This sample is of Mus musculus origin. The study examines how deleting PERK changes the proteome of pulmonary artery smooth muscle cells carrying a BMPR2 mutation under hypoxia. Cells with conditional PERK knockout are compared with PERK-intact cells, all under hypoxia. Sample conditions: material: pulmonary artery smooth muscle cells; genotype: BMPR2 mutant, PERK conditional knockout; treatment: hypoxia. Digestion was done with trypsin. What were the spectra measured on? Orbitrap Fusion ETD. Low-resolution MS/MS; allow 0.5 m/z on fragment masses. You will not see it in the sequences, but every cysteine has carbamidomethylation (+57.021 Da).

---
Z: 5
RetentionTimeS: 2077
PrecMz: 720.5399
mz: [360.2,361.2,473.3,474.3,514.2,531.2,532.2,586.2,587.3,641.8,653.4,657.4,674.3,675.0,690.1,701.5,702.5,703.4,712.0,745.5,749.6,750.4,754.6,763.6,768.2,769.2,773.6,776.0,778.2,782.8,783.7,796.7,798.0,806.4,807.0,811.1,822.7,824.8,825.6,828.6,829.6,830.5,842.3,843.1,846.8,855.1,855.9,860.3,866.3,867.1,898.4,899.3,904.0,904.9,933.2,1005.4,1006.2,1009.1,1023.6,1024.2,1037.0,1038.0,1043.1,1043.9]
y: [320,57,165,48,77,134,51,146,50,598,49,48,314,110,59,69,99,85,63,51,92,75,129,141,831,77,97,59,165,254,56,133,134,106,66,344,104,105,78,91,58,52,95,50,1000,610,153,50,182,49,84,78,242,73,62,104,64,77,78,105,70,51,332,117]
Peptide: SESNLPSSSSSESGPHRPCLKEDAGEDTALLGAGR (prob. 0.90)
Formula: C145H236N46O59S
Monoisotopic mass: 3597.6601 Da
Explained intensity: 21%
Cleavages seen: 5 of 34
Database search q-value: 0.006
Species: Mus musculus
Observed mass: 3597.663 Da
Residues whose order the peaks leave open: S1-L5, P6-T28, G32-R35
Identified fragments: 360.2 (y4), 361.2 (y4 13C), 473.3 (y5), 474.3 (y5 13C), 514.2 (b5-NH3), 531.2 (b5), 532.2 (b5 13C), 586.2 (y6), 587.3 (y6 13C), 657.4 (y7), 855.1 (b17-H2O²⁺), 1043.1 (b30³⁺)